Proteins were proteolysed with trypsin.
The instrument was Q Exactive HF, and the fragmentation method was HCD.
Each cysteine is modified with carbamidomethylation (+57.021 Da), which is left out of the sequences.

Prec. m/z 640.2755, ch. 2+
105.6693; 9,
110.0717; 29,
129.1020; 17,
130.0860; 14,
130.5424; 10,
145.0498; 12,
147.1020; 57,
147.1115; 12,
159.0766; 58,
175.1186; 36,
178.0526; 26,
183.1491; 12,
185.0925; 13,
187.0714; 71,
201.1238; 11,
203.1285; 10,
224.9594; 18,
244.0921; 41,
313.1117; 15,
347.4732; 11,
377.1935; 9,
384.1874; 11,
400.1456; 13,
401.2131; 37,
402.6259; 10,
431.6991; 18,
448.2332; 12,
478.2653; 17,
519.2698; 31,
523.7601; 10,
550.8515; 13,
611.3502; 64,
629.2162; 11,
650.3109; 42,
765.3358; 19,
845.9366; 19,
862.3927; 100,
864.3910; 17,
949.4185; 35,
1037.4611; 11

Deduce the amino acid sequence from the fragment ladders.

The neutral mass calculated from the precursor m/z 640.2755 and charge 2+ is 1278.536 Da.

y ions read from the C-terminal end; the starting point is water plus a proton (19.018):
y1 175.1186: +156.1008 = R
y3 377.1935: +202.0749 = a gap that may be A + M, or D + S (this step gives no order)
y4 448.2332: +71.0397 = A
y5 519.2698: +71.0366 = A
y6 650.3109: +131.0411 = M
y7 765.3358: +115.0249 = D
y8 862.3927: +97.0569 = P
y9 949.4185: +87.0258 = S
Subtracting the last y ion from MH+: 330.13 = an unassigned stretch

For the b series, read from the N-terminus and start from a proton (1.007):
b 187.0714: +186.0641 = a gap that may be W, or A + D, or E + G (this step gives no order)
b 244.0921: +57.0207 = G

From b 244.0921, y 949.4185 and the neutral mass: 87.04 = S

Combined: [gap 186.0641]GSSPDMAA[gap 202.0749]R. These steps give only the mass of each gap.

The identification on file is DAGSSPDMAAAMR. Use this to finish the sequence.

186.0641 Da is DA, whose residues add up to 186.064.
202.0749 Da is AM, whose residues add up to 202.078.
Whole peptide: calculated 1278.533 Da, measured 1278.536.

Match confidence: 0.99
Assignments:
175.1186,y1
377.1935,y3
448.2332,y4
519.2698,y5
650.3109,y6
765.3358,y7
862.3927,y8
431.6991,y8^2+
949.4185,y9
187.0714,b2
244.0921,b3
313.1117,b4-18
400.1456,b5-18
159.0766,a2
185.0925,SP internal